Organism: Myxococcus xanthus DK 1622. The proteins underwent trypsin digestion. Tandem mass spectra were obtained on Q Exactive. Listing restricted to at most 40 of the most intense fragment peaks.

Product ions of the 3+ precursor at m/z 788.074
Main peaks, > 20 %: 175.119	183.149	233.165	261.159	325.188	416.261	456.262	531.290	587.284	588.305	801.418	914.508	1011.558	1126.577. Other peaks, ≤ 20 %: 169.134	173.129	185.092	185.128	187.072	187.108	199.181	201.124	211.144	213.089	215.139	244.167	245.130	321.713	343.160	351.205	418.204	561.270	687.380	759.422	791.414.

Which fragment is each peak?
175.12 = y1 +R; 416.26 = y3 +LQ; 531.29 = y4 +D; 588.31 = y5 +G; 687.38 = y6 +V; 801.42 = y7 +N; 914.51 = y8 +I; 1011.56 = y9 +P; 1126.58 = y10 +D; 261.16 = b2 +FI; 233.17 = a2; 183.15 = internal PI-CO; 185.09 = internal DP-CO; 211.14 = internal PI; 213.09 = internal DP; 245.13 = internal PF; 325.19 = internal PIN; 343.16 = internal AGVD; 587.28 = internal PFAGVD

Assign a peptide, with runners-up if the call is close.
FILFDEPFAGVDPINVGDLQR
Estimated confidence: 0.99
Other possibilities: none found

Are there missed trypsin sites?
The peptide contains none.

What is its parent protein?
Lipopolysaccharide export system ATP-binding protein LptB (MXAN_1060, Q1DDF2), residues 160 to 180.

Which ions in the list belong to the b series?
b2.